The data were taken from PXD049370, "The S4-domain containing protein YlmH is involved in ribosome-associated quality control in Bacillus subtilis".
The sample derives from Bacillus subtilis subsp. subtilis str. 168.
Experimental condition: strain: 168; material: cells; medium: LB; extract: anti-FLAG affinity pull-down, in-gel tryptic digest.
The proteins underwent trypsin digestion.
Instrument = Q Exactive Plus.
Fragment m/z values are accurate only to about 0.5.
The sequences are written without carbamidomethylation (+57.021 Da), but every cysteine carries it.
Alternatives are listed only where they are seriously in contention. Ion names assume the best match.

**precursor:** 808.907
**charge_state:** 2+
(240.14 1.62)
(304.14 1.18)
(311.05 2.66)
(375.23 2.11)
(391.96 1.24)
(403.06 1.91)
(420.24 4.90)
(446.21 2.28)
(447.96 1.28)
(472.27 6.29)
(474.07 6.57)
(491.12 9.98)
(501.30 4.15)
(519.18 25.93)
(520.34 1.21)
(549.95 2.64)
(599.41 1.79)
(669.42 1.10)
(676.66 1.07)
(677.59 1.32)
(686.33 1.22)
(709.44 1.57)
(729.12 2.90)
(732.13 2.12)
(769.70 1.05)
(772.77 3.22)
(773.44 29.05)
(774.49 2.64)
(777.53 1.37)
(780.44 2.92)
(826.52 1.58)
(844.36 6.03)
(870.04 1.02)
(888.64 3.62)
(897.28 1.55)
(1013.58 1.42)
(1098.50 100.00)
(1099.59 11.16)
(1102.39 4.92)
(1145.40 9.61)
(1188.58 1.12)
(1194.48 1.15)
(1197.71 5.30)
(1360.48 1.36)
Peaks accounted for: 304.14 y2 | 375.23 y3 | 420.24 b5 | 472.27 y4 | 491.12 a6 | 519.18 b6 | 520.34 b6 isotope | 549.95 y10++ | 773.44 y7 | 774.49 y7 isotope | 844.36 b9 | 888.64 y8 | 1098.50 y10 | 1099.59 y10 isotope | 1145.40 b12 | 1197.71 y11
Peptide: AGGAYVPIDPGFPAER
Assignment confidence: very high
PTMs: none; Formula: C74H109N19O22; Theoretical neutral mass: 1615.7995 Da; Backbone bonds with an ion: 7 of 15; From protein: Surfactin synthase subunit 1 (srfAA, P27206); Protein positions: 534-549; Neutral mass: 1615.799 Da; Residues whose order the peaks leave open: A1-Y5, P7-I8, P10-F12, E15-R16